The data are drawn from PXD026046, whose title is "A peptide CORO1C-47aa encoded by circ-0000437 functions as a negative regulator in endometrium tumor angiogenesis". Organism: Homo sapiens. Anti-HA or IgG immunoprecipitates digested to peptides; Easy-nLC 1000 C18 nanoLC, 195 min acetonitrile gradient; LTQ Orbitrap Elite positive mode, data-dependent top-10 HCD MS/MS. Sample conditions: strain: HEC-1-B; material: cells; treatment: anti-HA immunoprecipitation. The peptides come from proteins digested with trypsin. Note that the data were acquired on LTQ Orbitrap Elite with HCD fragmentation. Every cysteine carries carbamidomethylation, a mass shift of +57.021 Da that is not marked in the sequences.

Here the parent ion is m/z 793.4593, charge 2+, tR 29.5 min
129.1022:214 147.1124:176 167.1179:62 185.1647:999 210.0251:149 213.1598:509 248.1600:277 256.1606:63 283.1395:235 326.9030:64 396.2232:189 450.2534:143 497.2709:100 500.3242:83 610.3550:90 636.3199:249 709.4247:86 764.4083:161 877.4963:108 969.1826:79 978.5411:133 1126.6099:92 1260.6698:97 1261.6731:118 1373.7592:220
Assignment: LVIN(-nh3)GKTLKGETTTK (prob. 0.70)
Observed mass: 1584.904 Da
Labelled peaks:
129.1022 → y1-H2O
147.1124 → y1
185.1647 → a2
213.1598 → b2
248.1600 → y2
283.1395 → internal N(-nh3)GK
396.2232 → internal IN(-nh3)GK
450.2534 → y4
610.3550 → b12-H2O++
636.3199 → y6
709.4247 → b7
764.4083 → y7
877.4963 → y8
978.5411 → y9
1260.6698 → y12
1261.6731 → y12 isotope
1373.7592 → y13